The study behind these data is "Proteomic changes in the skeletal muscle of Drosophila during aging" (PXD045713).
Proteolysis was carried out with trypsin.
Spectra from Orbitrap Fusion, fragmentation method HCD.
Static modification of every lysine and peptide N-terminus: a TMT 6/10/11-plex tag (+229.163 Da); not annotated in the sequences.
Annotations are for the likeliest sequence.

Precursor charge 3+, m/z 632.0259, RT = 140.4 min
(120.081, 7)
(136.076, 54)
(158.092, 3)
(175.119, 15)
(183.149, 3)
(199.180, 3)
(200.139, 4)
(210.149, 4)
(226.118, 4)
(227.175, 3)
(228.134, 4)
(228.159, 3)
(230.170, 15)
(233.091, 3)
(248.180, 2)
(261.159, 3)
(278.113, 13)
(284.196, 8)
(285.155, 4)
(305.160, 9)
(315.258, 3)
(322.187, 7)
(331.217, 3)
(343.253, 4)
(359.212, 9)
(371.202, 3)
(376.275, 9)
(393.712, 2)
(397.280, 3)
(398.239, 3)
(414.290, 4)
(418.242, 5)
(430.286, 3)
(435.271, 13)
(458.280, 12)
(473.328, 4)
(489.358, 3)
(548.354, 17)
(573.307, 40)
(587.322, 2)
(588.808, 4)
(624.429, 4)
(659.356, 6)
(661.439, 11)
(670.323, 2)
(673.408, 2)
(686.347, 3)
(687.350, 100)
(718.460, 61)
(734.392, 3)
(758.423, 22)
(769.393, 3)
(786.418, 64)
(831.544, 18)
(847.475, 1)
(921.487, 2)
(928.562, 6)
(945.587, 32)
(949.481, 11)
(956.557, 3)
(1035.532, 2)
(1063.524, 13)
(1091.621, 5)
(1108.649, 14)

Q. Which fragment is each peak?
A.
175.119,y_1 +R
322.187,y_2 +F
435.271,y_3 +L
548.354,y_4 +I
661.439,y_5 +L
718.460,y_6 +G
831.544,y_7 +L
945.587,y_8 +N
1108.649,y_9 +Y
359.212,b_1 +E
458.280,b_2 +V
573.307,b_3 +D
687.350,b_4 +N
786.418,b_5 +V
949.481,b_6 +Y
1063.524,b_7 +N
158.092,y_1-NH3
305.160,y_2-NH3
418.242,y_3-NH3
928.562,y_8-NH3
1091.621,y_9-NH3
670.323,b_4-NH3
769.393,b_5-NH3
430.286,a_2
659.356,a_4
758.423,a_5
921.487,a_6
1035.532,a_7
199.180,int. LI-CO
200.139,int. NL-CO
227.175,int. LI
228.134,int. NL
261.159,int. LF
278.113,int. YN
284.196,int. LGL
285.155,int. NLG
397.280,int. LGLI
398.239,int. NLGL
120.081,F immonium
136.076,Y immonium
230.170,tag ion

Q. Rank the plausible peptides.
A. EVDNVYNLGLILFR
How sure: 99%

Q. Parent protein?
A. Cullin 3, isoform F (Cul3, Q8IP45), residues 294 to 307; it is shared, with other genes numbering 1.

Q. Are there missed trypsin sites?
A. No missed cleavages.